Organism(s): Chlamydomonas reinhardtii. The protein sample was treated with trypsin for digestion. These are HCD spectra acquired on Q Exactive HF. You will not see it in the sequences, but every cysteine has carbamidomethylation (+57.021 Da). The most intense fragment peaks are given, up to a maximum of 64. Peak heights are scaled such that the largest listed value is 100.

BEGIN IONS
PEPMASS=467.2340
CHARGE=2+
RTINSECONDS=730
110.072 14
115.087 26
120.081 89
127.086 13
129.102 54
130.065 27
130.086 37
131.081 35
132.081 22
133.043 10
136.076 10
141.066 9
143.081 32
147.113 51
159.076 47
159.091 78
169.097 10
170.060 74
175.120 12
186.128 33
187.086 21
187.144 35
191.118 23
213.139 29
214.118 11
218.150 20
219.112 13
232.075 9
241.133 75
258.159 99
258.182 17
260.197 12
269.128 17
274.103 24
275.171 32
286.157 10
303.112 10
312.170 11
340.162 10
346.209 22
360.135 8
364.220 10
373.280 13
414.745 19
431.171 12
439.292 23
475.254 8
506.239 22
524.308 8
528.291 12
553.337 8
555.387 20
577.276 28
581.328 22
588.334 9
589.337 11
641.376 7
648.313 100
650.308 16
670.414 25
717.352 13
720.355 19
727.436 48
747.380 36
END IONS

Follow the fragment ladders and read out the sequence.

Precursor at m/z 467.2340 and 2+, hence neutral mass 932.453 Da.

y ions: C-terminus first, starting mass water plus a proton (19.018):
y1 147.113: +128.095 = K
y2 218.150: +71.037 = A
y3 275.171: +57.021 = G
y4 346.209: +71.038 = A
y5 506.239: +160.030 = C(+57.02)
y6 577.276: +71.037 = A
y7 648.313: +71.037 = A
y8 747.380: +99.067 = V
From the last y ion to the whole peptide (MH+): 186.08 = W

So the match is WVAACAGAK, and its mass works out to 932.454 Da.

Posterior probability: 0.99
Annotation:
648.313  y7
258.159  a2
159.091  imm. W
129.102  y1-H2O
147.113  y1
130.086  y1-NH3
747.380  y8
275.171  y3
577.276  y6
506.239  y5
346.209  y4
218.150  y2
286.157  b2
133.043  imm. C(cam)
303.112  internal AAC
360.135  internal ACAG